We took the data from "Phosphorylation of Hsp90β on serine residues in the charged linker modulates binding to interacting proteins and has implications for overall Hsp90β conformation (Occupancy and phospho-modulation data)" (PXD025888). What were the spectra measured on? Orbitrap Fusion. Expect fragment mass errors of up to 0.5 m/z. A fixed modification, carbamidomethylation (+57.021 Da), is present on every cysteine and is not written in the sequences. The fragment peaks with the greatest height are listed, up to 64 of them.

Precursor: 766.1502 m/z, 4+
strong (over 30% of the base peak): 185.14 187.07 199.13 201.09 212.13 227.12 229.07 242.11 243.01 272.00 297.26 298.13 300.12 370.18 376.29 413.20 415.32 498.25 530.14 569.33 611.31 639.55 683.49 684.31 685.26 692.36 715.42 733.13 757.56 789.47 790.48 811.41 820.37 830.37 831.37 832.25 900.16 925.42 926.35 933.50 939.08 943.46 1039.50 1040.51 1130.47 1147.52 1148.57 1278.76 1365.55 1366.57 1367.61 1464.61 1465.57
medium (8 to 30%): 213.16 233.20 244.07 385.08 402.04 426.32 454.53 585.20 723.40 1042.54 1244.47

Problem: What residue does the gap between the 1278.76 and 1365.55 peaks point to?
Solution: A difference of 86.79 is observed; it matches serine (S), residue mass 87.03.

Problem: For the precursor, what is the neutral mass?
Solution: M = (m/z − 1.00728) × 4 = 3060.572 Da.

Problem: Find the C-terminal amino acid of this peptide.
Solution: Lysine, written K.

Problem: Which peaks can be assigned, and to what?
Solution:
212.13,y2 +GK[Label:13C(6)15N(2)]
426.32,y4 +TI
692.36,y6 +HE
820.37,y7 +Q
933.50,y8 +I
1147.52,y10 +DV
1278.76,y11 +M
1365.55,y12 +S
683.49,y12++
1464.61,y13 +V
789.47,y14++ +I
939.08,y17++ +DAL
242.11,b2 +IQ
611.31,b6
925.42,b9 +QAD
233.20,b5-H2O++
926.35,b9 iso1
1148.57,y10 iso1
1366.57,y12 iso1
1465.57,y13 iso1

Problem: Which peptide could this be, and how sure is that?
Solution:
#1 IQPGSQQADFLDALIVSMDVIQHETIGK[Label:13C(6)15N(2)] (prob. 0.99)

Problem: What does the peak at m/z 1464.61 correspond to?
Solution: m/z 1464.61, ion y13, the last 13 residues (VSMDVIQHETIGK), charge 1+.